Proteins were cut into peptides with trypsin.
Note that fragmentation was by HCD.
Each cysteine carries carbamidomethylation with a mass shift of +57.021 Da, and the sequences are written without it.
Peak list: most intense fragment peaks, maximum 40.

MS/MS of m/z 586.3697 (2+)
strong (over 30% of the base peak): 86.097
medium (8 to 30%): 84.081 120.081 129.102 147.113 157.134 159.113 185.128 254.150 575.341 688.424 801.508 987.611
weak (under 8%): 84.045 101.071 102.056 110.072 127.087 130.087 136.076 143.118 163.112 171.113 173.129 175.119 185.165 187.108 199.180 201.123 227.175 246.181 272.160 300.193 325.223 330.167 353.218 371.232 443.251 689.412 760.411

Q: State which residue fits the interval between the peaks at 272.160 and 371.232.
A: Delta = 99.072; match: valine (V) (residue mass 99.068).

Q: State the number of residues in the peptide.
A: Length: 11 residues.

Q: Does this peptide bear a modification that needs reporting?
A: No.

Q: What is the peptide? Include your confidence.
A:
1) LASVILSLEVK, probability 99%

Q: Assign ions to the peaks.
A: 84.045 (imm(E-H2O)); 84.081 (imm(K-NH3)); 86.097 (imm(L/I)); 102.056 (imm(E)); 129.102 (y1-H2O); 130.087 (y1-NH3); 147.113 (y1); 157.134 (a2); 159.113 (SV-CO internal); 173.129 (LS-CO internal); 185.128 (b2); 187.108 (SV internal); 199.180 (IL-CO internal); 201.123 (LS internal); 227.175 (IL internal); 246.181 (y2); 254.150 (b3-H2O); 272.160 (b3); 300.193 (SVI internal); 330.167 (SLE internal); 353.218 (b4-H2O); 371.232 (b4); 443.251 (LSLE internal); 575.341 (y5); 688.424 (y6); 801.508 (y7); 987.611 (y9)